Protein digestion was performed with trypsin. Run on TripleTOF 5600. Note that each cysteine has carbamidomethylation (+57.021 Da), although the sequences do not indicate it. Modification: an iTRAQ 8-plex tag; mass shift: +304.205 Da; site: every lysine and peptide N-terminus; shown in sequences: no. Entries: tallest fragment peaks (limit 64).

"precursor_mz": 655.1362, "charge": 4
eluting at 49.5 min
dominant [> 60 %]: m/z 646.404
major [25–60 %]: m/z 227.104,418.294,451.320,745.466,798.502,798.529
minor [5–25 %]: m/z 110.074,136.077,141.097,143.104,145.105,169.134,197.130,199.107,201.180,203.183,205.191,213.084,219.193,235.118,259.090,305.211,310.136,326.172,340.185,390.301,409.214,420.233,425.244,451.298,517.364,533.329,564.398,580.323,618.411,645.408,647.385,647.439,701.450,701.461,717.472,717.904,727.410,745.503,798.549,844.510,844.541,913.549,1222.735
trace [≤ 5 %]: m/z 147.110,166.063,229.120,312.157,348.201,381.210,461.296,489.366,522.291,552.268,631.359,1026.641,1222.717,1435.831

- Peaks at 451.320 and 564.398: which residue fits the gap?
  It works out to 113.078, which fits leucine or isoleucine (L/I) (residue mass 113.084).

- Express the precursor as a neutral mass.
  2616.516 Da, obtained as 4 × (m/z − 1.00728).

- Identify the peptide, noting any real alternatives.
  LVEVVPELPDPVLDPHIK [secure]

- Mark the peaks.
  646.40	b3
798.50	y4
745.47	b4
227.10	int(PE)
418.29	b1
451.32	y1
517.36	b2
235.12	int(PH)
564.40	y2
199.11	int(PE-CO)
213.08	int(PD)
844.54	b5
305.21	tag ion
1222.74	y8
701.46	y3
618.41	a3
340.19	int(PEL)
390.30	a1
913.55	y5
717.90	y10++
717.47	a4
326.17	int(VPE)
310.14	int(PDP)
110.07	Imm-H
348.20	int(PHI)
522.29	int(PDPVL)
1026.64	y6
489.37	a2

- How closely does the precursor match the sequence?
  Calculated m/z: 655.1411; error: -7.4 ppm.

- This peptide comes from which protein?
  Histidinol dehydrogenase, chloroplastic (Ahy_Scaffold6g107860, A0A444WPM8), residues 124 to 141; number of other genes with the same peptide: 1.

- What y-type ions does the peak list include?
  y1, y2, y3, y4, y5, y6, y8 and y10.